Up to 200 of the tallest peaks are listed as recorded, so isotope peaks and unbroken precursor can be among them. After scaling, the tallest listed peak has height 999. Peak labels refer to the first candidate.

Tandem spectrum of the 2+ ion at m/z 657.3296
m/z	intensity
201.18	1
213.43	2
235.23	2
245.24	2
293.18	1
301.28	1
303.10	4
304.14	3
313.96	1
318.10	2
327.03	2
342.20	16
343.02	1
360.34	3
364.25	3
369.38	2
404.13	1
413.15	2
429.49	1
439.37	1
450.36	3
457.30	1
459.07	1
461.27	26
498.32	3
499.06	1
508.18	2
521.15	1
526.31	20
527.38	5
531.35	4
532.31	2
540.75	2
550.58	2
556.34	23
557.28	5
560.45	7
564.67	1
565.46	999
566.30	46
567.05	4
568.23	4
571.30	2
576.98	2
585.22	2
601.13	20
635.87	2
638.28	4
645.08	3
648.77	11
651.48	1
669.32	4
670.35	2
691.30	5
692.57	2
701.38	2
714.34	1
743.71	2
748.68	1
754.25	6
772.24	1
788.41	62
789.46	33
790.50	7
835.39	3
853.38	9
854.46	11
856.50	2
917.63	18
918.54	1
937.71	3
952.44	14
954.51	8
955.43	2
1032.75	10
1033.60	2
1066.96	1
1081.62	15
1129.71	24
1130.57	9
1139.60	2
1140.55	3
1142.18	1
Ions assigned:
461.27 y4
556.34 y10-H2O^2
565.46 y10^2
601.13 y11^2
788.41 y7
789.46 y7 iso1
1129.71 y10
1130.57 y10 iso1
Putative peptide: IAPDEPMVTGQR - 99%
Modified residues: none | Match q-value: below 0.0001 | Measured neutral mass: 1312.645 Da | Stretches of unproven order: P3-E5, P6-V8, T9-R12

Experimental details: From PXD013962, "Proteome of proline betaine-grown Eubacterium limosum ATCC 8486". Material from Eubacterium limosum was analysed. Proteolysis was carried out with trypsin. The instrument used was Orbitrap Fusion. Low-resolution MS/MS; allow 0.5 m/z on fragment masses.